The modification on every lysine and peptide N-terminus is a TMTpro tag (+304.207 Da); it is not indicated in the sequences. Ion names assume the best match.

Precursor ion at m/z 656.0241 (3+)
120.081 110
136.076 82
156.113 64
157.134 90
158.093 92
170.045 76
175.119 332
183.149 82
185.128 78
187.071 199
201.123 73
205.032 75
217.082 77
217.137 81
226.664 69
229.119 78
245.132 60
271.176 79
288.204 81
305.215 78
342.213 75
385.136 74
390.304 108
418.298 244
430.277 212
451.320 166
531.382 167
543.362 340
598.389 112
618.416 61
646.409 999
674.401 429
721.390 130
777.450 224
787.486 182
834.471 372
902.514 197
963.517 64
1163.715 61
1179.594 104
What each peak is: int. LA-CO at 157.13 | y1-NH3 at 158.09 | y1 at 175.12 | int. LA at 185.13 | int. GE at 187.07 | int. LD-CO at 201.12 | int. TD at 217.08 | int. LM-CO at 217.14 | int. LD at 229.12 | int. LM at 245.13 | y2-NH3 at 271.18 | y2 at 288.20 | whole tag at 305.22 | y3-NH3 at 342.21 | a1 at 390.30 | b1 at 418.30 | y4 at 430.28 | b2 at 531.38 | y5 at 543.36 | a3 at 618.42 | b3 at 646.41 | y6 at 674.40 | b4 at 777.45 | y7 at 787.49 | b5 at 834.47 | y8 at 902.51 | b6 at 963.52 | b8 at 1179.59
Putative IDs:
#1 LLDMGETDLMLAALR	near certain
PTMs: only the fixed ones
Bonds covered: 13 of 14
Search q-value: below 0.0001
Protein: Protein unc-45 homolog A (UNC45A, Q9H3U1)

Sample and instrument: Sample origin: Homo sapiens. Proteolytic enzyme: trypsin. Spectra were recorded on Orbitrap Exploris 480 using HCD fragmentation.